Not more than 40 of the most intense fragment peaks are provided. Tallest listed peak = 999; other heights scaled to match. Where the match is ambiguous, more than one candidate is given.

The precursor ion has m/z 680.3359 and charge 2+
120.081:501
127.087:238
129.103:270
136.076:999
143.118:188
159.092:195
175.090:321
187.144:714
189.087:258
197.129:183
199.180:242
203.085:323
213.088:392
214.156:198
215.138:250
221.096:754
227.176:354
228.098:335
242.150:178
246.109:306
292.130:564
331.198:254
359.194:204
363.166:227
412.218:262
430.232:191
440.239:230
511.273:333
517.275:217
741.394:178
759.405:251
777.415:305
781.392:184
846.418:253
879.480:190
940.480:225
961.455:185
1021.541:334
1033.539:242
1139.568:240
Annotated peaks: immonium F (120.08) | immonium Y (136.08) | b2 (189.09) | y2-18 (203.09) | y2 (221.10) | b3-18 (228.10) | internal GLA (242.15) | b3 (246.11) | y3 (292.13) | a4 (331.20) | b4 (359.19) | internal YQA (363.17) | b5-18 (412.22) | b5 (430.23) | b8-18 (759.41) | b8 (777.42) | b9 (940.48) | b11 (1139.57)
Shortlist:
1) STGLAFSLYQAMA - 0.99
Elemental formula: C61H94N14O19S
Theoretical neutral mass: 1358.6540 Da
Explained intensity: 52%
Cleavages seen: 8 of 12
Organism: Mus musculus
Neutral mass: 1358.657 Da
Cleavage: one end was not made by the enzyme

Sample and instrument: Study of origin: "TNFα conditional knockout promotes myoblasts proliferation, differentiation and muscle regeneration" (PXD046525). Sample organism: Mus musculus. Experimental condition: material: primary myoblasts; genotype: floxed control (Tnf flox); time: 2 days differentiation; extract: nuclear protein fraction. Proteolytic enzyme: trypsin. Fragmentation by HCD; spectra measured on Orbitrap Exploris 480.